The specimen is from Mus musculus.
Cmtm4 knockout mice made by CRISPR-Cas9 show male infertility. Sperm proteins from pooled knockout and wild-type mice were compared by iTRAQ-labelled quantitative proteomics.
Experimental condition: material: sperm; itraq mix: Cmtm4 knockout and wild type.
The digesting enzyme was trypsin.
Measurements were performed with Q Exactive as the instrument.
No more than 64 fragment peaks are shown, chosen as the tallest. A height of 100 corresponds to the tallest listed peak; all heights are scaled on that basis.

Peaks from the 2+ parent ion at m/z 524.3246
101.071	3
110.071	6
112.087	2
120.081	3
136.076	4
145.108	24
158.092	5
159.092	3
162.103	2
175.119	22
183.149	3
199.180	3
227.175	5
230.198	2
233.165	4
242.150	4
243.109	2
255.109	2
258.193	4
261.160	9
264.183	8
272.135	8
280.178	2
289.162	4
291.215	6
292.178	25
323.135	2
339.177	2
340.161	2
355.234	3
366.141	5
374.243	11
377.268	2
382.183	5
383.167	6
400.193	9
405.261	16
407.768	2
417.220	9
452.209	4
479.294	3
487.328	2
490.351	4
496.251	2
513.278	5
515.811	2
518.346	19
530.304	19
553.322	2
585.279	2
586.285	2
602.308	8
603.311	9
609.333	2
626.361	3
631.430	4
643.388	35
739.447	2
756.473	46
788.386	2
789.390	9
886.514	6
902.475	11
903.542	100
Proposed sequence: [iTRAQ4plex]-FILIQNR (very high, 99%)
Chemical formula: C46[13C]3H82N13[15N]O11
Theoretical neutral mass: 1046.6358 Da
Precursor mass error: -1.1 ppm
Share of listed intensity explained: 54%
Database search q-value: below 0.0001
From protein: AP-2 complex subunit sigma (Ap2s1, P62743)
Residues: 4-10
Organism: Mus musculus
Neutral mass: 1046.635 Da
Stretches of unproven order: none
Peak labels: {"y1": 175.119, "y2": 289.162, "y3": 417.220, "y4": 530.304, "y5": 643.388, "y6": 756.473, "b1": 292.178, "b2": 405.261, "b3": 518.346, "b4": 631.430, "y1-NH3": 158.092, "y2-NH3": 272.135, "y3-NH3": 400.193, "y4-NH3": 513.278, "y5-NH3": 626.361, "y6-NH3": 739.447, "a1": 264.183, "a2": 377.268, "a3": 490.351, "p-NH3 2+": 515.811, "int IL-CO": 199.180, "int IL": 227.175, "int IQ": 242.150, "int QN": 243.109, "int LIQ": 355.234, "imm. Q": 101.071, "imm. R-NH3": 112.087, "imm. F": 120.081, "whole tag": 145.108}